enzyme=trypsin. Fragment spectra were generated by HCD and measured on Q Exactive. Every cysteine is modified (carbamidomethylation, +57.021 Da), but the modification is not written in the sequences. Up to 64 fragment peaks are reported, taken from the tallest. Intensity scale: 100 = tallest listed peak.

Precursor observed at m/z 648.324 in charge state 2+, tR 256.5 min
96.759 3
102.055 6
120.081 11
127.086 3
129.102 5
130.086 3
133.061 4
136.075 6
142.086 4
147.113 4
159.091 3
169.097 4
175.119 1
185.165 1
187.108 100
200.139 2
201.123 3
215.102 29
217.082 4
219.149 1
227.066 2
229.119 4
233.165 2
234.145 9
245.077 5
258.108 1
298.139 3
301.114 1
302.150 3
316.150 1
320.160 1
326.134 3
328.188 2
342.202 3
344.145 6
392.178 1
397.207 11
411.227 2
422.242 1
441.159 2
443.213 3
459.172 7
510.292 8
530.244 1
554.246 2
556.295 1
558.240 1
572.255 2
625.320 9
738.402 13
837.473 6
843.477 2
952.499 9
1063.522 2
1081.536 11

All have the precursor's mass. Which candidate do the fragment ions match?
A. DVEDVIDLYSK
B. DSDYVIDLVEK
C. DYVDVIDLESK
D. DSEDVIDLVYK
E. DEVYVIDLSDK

A, namely DVEDVIDLYSK.

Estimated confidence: 99%
Matched peaks:
m/z 102.055: imm. E
m/z 129.102: y1-H2O
m/z 130.086: y1-NH3
m/z 136.075: imm. Y
m/z 147.113: y1
m/z 187.108: a2
m/z 201.123: VE-CO internal
m/z 215.102: b2
m/z 217.082: ED-CO internal
m/z 227.066: ED-H2O internal
m/z 229.119: VE internal
m/z 234.145: y2
m/z 245.077: ED internal
m/z 316.150: a3
m/z 326.134: b3-H2O
m/z 328.188: DVI internal
m/z 342.202: IDL internal
m/z 344.145: b3
m/z 392.178: DLY internal
m/z 397.207: y3
m/z 441.159: b4-H2O
m/z 443.213: VEDV internal
m/z 459.172: b4
m/z 510.292: y4
m/z 530.244: a5
m/z 558.240: b5
m/z 625.320: y5
m/z 738.402: y6
m/z 837.473: y7
m/z 952.499: y8
m/z 1063.522: y9-H2O
m/z 1081.536: y9